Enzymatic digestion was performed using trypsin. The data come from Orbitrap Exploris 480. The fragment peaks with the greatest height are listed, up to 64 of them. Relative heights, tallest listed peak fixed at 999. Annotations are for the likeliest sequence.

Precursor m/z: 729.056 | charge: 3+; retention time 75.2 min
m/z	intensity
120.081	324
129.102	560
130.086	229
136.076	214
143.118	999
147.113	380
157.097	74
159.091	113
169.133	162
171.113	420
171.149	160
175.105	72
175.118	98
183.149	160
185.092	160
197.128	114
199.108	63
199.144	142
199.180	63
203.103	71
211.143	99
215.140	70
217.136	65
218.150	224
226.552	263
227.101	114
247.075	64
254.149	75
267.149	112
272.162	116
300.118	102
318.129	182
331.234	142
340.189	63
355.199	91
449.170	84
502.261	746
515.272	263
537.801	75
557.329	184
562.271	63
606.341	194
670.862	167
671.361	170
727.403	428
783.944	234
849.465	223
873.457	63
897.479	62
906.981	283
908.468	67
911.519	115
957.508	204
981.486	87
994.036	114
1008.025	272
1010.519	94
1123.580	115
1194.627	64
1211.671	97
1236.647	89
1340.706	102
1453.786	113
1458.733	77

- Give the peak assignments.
  147.113: y1 +K, 218.150: y2 +A, 331.234: y3 +L, 557.329: y5 +PE, 911.519: y9, 1211.671: y12 +GSR, 606.341: y12^2, 1340.706: y13 +E, 670.862: y13^2, 1453.786: y14 +I, 727.403: y14^2, 783.944: y15^2 +I, 849.465: y16^2 +M, 906.981: y17^2 +D, 957.508: y18^2 +T, 1008.025: y19^2 +T, 171.113: b2 +GI, 272.162: b3 +T, 1458.733: b14, 129.102: y1-H2O, 130.086: y1-NH3, 254.149: b3-H2O, 355.199: b4-H2O, 143.118: a2, 157.097: int. PS-CO, 183.149: int. LP-CO, 185.092: int. PS, 197.128: int. IT-H2O, 199.108: int. PE-CO, 203.103: int. TT, 211.143: int. LP, 215.140: int. IT, 227.101: int. PE, 247.075: int. DM, 300.118: int. TTD-H2O, 318.129: int. TTD, 340.189: int. LPE, 449.170: int. TTDM, 671.361: y13^2 13C

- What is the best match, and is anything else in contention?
    GITTDMIIEGSRPSGLPELAK, probability 99%

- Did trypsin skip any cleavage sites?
  The peptide contains none.

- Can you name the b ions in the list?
  b2, b3 and b14.